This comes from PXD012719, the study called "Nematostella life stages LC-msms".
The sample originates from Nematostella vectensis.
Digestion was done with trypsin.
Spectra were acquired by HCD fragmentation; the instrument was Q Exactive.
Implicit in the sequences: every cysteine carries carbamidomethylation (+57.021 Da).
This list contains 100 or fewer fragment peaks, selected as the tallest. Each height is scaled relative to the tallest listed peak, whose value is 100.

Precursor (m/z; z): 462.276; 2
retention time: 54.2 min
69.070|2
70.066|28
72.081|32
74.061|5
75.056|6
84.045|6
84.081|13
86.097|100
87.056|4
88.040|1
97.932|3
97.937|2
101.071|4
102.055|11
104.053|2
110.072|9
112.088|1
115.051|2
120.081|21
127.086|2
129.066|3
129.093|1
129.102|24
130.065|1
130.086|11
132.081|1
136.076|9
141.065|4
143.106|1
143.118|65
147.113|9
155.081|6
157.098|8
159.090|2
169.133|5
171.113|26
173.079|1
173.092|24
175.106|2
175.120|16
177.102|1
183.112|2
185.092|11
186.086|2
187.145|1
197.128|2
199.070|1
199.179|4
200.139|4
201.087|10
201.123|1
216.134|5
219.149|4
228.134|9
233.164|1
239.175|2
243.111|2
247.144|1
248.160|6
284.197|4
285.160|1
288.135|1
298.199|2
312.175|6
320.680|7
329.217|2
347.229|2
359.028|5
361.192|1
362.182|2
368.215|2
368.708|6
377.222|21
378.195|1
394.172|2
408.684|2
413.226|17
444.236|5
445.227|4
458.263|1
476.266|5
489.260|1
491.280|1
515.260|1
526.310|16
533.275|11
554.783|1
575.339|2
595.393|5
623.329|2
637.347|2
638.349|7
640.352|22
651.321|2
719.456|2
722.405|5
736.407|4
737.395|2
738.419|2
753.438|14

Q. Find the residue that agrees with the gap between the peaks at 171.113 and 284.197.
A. The gap equals 113.084 and corresponds to leucine or isoleucine (L/I), which has a residue mass of 113.084.

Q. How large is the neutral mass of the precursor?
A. Result 922.537 Da; calc: (m/z − 1.00728) × 2.

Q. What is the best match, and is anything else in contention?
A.
1) GILNLTHR (very strong)

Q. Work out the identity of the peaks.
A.
86.097: immonium L/I
143.118: a_2
171.113: b_2
640.352: y_5
377.222: y_6^2+
413.226: y_3
526.310: y_4
175.120: y_1
753.438: y_6
228.134: internal LN
110.072: immonium H
320.680: y_5^2+
368.708: y_6-NH3^2+
312.175: y_2
74.061: immonium T
200.139: internal LN-CO
87.056: immonium N
736.407: y_6-NH3
284.197: b_3
623.329: y_5-NH3
368.215: y_6-H2O^2+
112.088: immonium R-NH3

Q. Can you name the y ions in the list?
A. y1, y2, y3, y4, y5 and y6.

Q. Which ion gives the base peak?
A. The ion immonium L/I gives the peak at m/z 86.097; it corresponds to the immonium ion of leucine or isoleucine.